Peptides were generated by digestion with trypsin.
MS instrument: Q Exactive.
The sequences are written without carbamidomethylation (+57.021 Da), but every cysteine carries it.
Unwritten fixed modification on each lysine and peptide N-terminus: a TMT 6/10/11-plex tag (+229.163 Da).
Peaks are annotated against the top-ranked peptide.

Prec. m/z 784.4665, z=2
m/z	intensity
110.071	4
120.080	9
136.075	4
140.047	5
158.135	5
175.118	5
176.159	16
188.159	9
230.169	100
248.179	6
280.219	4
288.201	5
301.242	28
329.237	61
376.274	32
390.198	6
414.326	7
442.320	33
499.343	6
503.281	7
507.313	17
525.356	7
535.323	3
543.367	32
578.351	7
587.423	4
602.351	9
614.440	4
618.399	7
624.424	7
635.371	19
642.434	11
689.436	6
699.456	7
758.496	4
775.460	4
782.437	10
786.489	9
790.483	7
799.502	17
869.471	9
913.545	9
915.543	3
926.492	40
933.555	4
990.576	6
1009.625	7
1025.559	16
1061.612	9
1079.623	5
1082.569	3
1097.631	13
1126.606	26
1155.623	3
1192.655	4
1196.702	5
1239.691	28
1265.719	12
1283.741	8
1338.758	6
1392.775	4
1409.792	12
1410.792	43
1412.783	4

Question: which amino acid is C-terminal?
Lysine (K)

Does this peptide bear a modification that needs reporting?
No modifications to list.

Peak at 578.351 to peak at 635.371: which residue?
The gap amounts to 57.020; the matching residue is glycine (G) at residue mass 57.021.

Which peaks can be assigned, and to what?
- 376.274: y1+
- 507.313: y2+
- 578.351: y3+
- 635.371: y4+
- 782.437: y5+
- 869.471: y6+
- 926.492: y7+
- 1025.559: y8+
- 1126.606: y9+
- 1239.691: y10+
- 329.237: b1+
- 442.320: b2+
- 543.367: b3+
- 642.434: b4+
- 699.456: b5+
- 786.489: b6+
- 933.555: b7+
- 990.576: b8+
- 1061.612: b9+
- 1192.655: b10+
- 525.356: b3-H2O+
- 624.424: b4-H2O+
- 915.543: b7-H2O+
- 301.242: a1+
- 414.326: a2+
- 614.440: a4+
- 758.496: a6+
- 775.460: precursor-H2O++
- 120.080: imm. F
- 230.169: tag ion

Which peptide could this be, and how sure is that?
VITVGSFGAMK (0.99)

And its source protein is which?
VWFA domain-containing protein (NEMVEDRAFT_v1g224783, A7TB95), residues 106 to 116.

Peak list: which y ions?
y1, y2, y3, y4, y5, y6, y7, y8, y9 and y10.

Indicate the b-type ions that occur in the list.
b1, b2, b3, b4, b5, b6, b7, b8, b9 and b10.